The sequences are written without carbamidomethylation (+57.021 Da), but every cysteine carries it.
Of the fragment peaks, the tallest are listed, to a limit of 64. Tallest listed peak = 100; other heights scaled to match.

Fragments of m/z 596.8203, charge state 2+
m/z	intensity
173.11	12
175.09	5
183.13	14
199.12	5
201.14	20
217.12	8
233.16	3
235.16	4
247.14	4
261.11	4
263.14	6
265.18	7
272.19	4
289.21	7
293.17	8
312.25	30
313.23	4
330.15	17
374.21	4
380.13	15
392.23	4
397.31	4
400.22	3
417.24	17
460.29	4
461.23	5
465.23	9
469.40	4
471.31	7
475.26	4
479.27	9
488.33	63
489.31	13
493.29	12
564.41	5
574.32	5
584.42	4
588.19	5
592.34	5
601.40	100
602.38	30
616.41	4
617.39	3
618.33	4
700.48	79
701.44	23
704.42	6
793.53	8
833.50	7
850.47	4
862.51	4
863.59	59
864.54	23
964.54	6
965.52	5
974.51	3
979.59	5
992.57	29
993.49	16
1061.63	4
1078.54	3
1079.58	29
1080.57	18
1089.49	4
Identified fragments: y1 +R 175.09, y2 +N 289.21, y3 +Q 417.24, y4 +A 488.33, y5 +I 601.40, y6 +V 700.48, y7 +Y 863.59, y8 +E 992.57, y9 +S 1079.58, b2 +LS 201.14, b3 +E 330.15, b4 +Y 493.29, b5 +V 592.34, y2-NH3 272.19, y3-NH3 400.22, y4-NH3 471.31, y5-NH3 584.42, y8-H2O 974.51, y9-H2O 1061.63, b2-H2O 183.13, b3-H2O 312.25, b4-H2O 475.26, b5-H2O 574.32, a2 173.11, a4 465.23, y4 isotope 489.31, y5 isotope 602.38, y6 isotope 701.44, y7 isotope 864.54, y8 isotope 993.49, y9 isotope 1080.57
Peptide: LSEYVIAQNR (99%)
Modifications: none; Chemical formula: C52H85N15O17; Precursor mass error: +1.1 ppm; Share of listed intensity explained: 79%; Cleavages seen: 9 of 9; Order not shown by the fragments: none

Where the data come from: Sample details: organism: enrichment culture (Acetobacterium wieringae and Comamonas sp.); material: cells; medium: H2/bicarbonate minimal medium; treatment: isoprene; time: 10 days. enzyme=trypsin. Precursors were fragmented using HCD; instrument: Orbitrap Fusion Lumos. Fragment masses are of low resolution, good to about 0.5 m/z.